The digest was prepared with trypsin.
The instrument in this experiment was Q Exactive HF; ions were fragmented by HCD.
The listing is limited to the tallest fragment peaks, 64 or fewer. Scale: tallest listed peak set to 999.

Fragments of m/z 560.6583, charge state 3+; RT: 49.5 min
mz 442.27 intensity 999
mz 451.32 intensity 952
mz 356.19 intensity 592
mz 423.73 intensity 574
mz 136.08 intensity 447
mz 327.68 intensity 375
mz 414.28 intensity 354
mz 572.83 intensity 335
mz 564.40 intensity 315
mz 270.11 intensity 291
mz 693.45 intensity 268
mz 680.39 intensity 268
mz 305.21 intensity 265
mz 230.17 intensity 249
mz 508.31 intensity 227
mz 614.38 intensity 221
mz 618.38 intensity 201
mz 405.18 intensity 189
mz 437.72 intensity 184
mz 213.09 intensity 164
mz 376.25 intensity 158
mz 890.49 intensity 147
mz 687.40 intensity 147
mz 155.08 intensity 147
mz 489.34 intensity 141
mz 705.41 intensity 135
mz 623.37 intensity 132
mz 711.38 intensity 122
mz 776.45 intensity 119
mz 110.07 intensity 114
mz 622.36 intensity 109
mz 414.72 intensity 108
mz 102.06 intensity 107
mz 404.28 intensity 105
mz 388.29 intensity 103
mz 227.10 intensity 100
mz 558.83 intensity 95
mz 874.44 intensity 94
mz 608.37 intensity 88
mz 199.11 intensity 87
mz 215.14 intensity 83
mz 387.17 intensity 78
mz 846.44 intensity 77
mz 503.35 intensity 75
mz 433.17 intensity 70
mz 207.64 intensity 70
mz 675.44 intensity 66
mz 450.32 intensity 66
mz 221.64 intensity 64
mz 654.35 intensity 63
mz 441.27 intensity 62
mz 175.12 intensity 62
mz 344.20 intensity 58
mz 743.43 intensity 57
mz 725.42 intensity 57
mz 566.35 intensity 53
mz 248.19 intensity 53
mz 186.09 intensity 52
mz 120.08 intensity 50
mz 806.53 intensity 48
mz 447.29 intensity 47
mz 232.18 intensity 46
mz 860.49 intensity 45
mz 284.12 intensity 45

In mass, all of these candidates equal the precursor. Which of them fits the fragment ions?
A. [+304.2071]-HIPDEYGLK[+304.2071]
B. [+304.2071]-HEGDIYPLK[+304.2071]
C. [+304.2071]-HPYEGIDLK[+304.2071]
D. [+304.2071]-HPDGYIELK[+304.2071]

Candidate D, [+304.2071]-HPDGYIELK[+304.2071]. Matching the b and y ions to the spectrum gives 4 for A, 4 for B, 4 for C and 12 for D.

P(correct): 99%
Ion assignments: 102.06 -> Imm-E, 110.07 -> Imm-H, 136.08 -> Imm-Y, 213.09 -> internal PD, 221.64 -> b1 2+, 270.11 -> internal PDG, 305.21 -> cleaved tag, 327.68 -> b3 2+, 356.19 -> b4 2+, 414.28 -> a1, 433.17 -> internal PDGY, 437.72 -> b5 2+, 442.27 -> b1, 451.32 -> y1, 564.40 -> y2, 654.35 -> b3, 675.44 -> y3-H2O, 693.45 -> y3, 711.38 -> b4, 806.53 -> y4, 846.44 -> a5, 874.44 -> b5